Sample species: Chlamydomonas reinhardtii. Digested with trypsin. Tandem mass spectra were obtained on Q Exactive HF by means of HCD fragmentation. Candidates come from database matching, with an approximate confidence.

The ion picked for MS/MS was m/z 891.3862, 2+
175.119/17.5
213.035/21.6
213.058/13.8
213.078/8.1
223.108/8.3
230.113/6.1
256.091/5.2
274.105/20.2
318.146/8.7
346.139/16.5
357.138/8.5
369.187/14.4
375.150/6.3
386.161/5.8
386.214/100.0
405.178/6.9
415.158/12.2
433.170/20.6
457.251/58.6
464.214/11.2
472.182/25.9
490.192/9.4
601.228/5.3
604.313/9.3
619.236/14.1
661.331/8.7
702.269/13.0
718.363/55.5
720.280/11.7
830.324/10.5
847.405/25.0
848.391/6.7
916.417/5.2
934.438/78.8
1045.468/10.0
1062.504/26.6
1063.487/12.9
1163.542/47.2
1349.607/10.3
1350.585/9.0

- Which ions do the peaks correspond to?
  175.119 y1 +R, 386.214 y3 +PN, 457.251 y4 +A, 718.363 y7 +GGF, 847.405 y8 +E, 934.438 y9 +S, 1062.504 y10 +Q, 1163.542 y11 +T, 1349.607 y13 +GE, 346.139 b3 +[Gln->pyro-Glu]-QAY, 433.170 b4 +S, 490.192 b5 +G, 619.236 b6 +E, 720.280 b7 +T, 369.187 y3-NH3, 1045.468 y10-NH3, 415.158 b4-H2O, 472.182 b5-H2O, 601.228 b6-H2O, 702.269 b7-H2O, 830.324 b8-H2O, 318.146 a3, 405.178 a4, 230.113 internal-TQ, 256.091 internal-SGE-H2O, 274.105 internal-SGE, 375.150 internal-SGET

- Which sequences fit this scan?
  - [Gln->pyro-Glu]-QAYSGETQSEGGFAPNR - confident

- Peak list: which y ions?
  y1, y3, y4, y7, y8, y9, y10, y11 and y13.

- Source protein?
  Oxygen-evolving enhancer protein 2, chloroplastic (PSBP, P11471), residues 148 to 164.

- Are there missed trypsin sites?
  Zero.